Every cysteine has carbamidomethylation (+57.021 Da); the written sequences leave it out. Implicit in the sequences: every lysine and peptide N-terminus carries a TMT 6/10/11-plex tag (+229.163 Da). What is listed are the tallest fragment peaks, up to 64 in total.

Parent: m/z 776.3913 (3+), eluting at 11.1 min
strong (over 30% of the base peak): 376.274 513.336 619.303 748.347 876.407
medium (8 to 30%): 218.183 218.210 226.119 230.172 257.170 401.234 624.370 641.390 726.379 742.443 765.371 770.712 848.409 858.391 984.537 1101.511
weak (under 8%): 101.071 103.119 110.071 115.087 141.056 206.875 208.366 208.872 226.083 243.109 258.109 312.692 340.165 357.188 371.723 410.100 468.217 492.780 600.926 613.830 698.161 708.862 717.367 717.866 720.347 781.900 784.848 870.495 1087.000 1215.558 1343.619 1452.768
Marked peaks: 376.274 = y(1), 513.336 = y(2), 257.170 = y(2)++, 641.390 = y(3), 742.443 = y(4), 371.723 = y(4)++, 870.495 = y(5), 984.537 = y(6), 492.780 = y(6)++, 613.830 = y(8)++, 726.379 = y(10)++, 401.234 = b(2), 619.303 = b(3), 748.347 = b(4), 876.407 = b(5), 1101.511 = b(7), 1215.558 = b(8), 1343.619 = b(9), 624.370 = y(3)-NH3, 312.692 = y(3)-NH3++, 717.367 = y(10)-H2O++, 717.866 = y(10)-NH3++, 781.900 = y(11)-NH3++, 858.391 = b(5)-H2O, 720.347 = a(4), 848.409 = a(5), 770.712 = precursor-NH3+++, 226.119 = int(QP), 243.109 = int(QN), 258.109 = int(EQ), 468.217 = int(QPQN), 101.071 = imm Q, 110.071 = imm H, 230.172 = tag ion
Interpretation: GNW[+31.9898]EQPQNQNQTQHK
Assignment confidence: fairly high
PTMs: dioxidation on W3; Formula: C92[13C]8H153N29[15N]2O33; Theoretical neutral mass: 2326.1456 Da; Mass error: +2.8 ppm; Explained intensity: 82%; Cleavages seen: 12 of 14; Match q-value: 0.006; Source protein: Ubiquitin associated protein 2-like (Ubap2l, A0A8I5ZUK2); Location: 12-26; Observed mass: 2326.152 Da

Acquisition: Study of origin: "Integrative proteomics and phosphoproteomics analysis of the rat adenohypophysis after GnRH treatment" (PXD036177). The material is from Rattus norvegicus. Sample details: material: adenohypophysis; multiplexed conditions: negative control and GnRH (gonadorelin) treated. Protein digestion was performed with trypsin. Spectra from Q Exactive HF, fragmentation method HCD.